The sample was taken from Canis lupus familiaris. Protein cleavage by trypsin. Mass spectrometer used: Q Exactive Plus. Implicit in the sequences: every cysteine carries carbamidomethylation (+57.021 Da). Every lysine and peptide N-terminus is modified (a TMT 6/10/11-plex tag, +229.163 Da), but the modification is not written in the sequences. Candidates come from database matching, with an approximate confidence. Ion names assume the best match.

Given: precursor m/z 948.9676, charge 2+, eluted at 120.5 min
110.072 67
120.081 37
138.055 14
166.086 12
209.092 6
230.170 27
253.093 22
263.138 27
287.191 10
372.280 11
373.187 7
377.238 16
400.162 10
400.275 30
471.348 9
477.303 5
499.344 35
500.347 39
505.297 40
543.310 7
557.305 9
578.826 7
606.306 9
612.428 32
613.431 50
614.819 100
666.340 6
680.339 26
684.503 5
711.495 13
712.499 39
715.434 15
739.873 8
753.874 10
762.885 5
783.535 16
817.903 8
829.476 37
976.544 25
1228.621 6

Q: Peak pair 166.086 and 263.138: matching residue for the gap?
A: A gap of 97.052 fits proline (P), residue mass 97.053.

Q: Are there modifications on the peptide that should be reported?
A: No, none to report.

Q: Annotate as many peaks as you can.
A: 166.086 is y1; 263.138 is y2; 377.238 is b1; 505.297 is b2; 715.434 is b4; 829.476 is b5; 976.544 is b6; 557.305 is b7^2+; 1228.621 is b8; 614.819 is b8^2+; 680.339 is b9^2+; 753.874 is b10^2+; 817.903 is b11^2+; 373.187 is y3-H2O; 606.306 is b8-NH3^2+; 477.303 is a2; 253.093 is internal-HD; 400.162 is internal-FHD; 110.072 is imm. H; 120.081 is imm. F; 230.170 is cleaved tag

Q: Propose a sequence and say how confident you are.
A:
#1 FQPLNFHDMFQPF (near certain, 99%)

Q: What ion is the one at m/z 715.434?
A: The ion b4 accounts for m/z 715.434: the first 4 residues (FQPL), charge 1+.

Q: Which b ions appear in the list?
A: b1, b2, b4, b5, b6, b7, b8, b9, b10 and b11.

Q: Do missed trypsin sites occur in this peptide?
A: No, none.

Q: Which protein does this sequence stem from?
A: Clusterin (CLU, P25473), residues 234 to 246.